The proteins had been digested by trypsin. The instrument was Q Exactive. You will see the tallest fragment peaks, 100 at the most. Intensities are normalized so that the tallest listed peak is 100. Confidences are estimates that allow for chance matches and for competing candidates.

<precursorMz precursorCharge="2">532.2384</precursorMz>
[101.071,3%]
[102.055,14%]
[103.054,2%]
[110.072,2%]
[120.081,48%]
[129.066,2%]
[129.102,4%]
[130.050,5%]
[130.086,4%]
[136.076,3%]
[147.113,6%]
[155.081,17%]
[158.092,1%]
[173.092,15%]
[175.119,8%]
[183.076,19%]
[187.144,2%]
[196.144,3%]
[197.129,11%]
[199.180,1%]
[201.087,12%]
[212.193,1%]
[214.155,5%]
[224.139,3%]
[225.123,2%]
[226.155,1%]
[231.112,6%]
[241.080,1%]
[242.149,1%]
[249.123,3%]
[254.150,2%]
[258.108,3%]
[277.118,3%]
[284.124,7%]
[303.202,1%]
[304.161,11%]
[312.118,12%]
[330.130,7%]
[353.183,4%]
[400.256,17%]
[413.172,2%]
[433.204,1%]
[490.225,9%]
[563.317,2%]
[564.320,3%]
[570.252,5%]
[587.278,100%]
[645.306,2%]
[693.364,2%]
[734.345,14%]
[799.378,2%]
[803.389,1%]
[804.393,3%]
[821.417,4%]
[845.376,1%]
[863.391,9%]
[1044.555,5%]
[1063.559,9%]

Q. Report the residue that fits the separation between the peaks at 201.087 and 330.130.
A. For a gap of 129.043, the match is glutamate (E), with residue mass 129.043.

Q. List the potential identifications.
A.
  EAEFPGEER (almost certain)

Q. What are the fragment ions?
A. 175.119 = y1 | 304.161 = y2 | 433.204 = y3 | 490.225 = y4 | 587.278 = y5 | 734.345 = y6 | 863.391 = y7 | 201.087 = b2 | 330.130 = b3 | 158.092 = y1-NH3 | 570.252 = y5-NH3 | 845.376 = y7-H2O | 183.076 = b2-H2O | 312.118 = b3-H2O | 102.055 = a1 | 173.092 = a2 | 155.081 = internal PG | 249.123 = internal EF-CO | 277.118 = internal EF | 284.124 = internal PGE | 120.081 = immonium F

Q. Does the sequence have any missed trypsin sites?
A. No missed sites.